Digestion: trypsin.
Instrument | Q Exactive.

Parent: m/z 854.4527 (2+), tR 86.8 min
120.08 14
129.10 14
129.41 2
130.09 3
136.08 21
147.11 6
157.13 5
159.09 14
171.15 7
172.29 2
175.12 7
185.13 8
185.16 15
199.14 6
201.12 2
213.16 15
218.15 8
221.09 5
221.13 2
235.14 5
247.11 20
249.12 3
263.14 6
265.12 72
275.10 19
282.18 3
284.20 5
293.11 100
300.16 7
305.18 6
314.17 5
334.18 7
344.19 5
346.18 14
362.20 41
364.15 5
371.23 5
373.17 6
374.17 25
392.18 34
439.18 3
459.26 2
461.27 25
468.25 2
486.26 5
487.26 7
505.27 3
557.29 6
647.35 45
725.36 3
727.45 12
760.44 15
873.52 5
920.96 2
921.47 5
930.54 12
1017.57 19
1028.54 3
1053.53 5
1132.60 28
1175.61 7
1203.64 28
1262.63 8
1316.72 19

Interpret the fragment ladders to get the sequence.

With m/z 854.4527 and charge 2+, the precursor has a neutral mass of 1706.891 Da.

y series, C-terminal end first, starting from the mass of water plus a proton (19.018):
y1 147.11: +128.09 = K
y2 218.15: +71.04 = A
y3 305.18: +87.03 = S
y4 362.20: +57.02 = G
y5 461.27: +99.07 = V
y6 647.35: +186.08 = W
y7 760.44: +113.09 = L/I
y8 873.52: +113.08 = L/I
y9 930.54: +57.02 = G
y10 1017.57: +87.03 = S
y11 1132.60: +115.03 = D
y12 1203.64: +71.04 = A
y13 1316.72: +113.08 = L/I
Remainder from the last y ion to MH+: 391.18 = a gap, not read here

Reading the b ions from the N-terminus, with a proton (1.007) as the start:
b2 293.11: +292.10 = tentatively E + Y, order unknown
b3 392.18: +99.07 = V
b4 505.27: +113.09 = L/I

Putting the steps together: [292.10 Da]VLADSGLLWVGSAK. This is not a full sequence. Any L could be I.

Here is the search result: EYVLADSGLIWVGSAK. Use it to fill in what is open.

The gap of 292.10 is EY, calculated 292.106.
Peptide mass: 1706.888 Da (calculated).

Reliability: 99%
Fragment matches:
- 147.11: y1
- 218.15: y2
- 305.18: y3
- 362.20: y4
- 461.27: y5
- 647.35: y6
- 760.44: y7
- 873.52: y8
- 930.54: y9
- 1017.57: y10
- 1132.60: y11
- 1203.64: y12
- 1316.72: y13
- 293.11: b2
- 392.18: b3
- 505.27: b4
- 129.10: y1-H2O
- 130.09: y1-NH3
- 201.12: y2-NH3
- 344.19: y4-H2O
- 275.10: b2-H2O
- 374.17: b3-H2O
- 487.26: b4-H2O
- 265.12: a2
- 157.13: int(LA-CO)
- 185.13: int(LA)
- 185.16: int(VL-CO)
- 213.16: int(VL)
- 235.14: int(YV-CO)
- 263.14: int(YV)
- 284.20: int(VLA)
- 300.16: int(LAD)
- 371.23: int(SGLI)
- 373.17: int(DSGL)
- 136.08: immonium Y
- 159.09: immonium W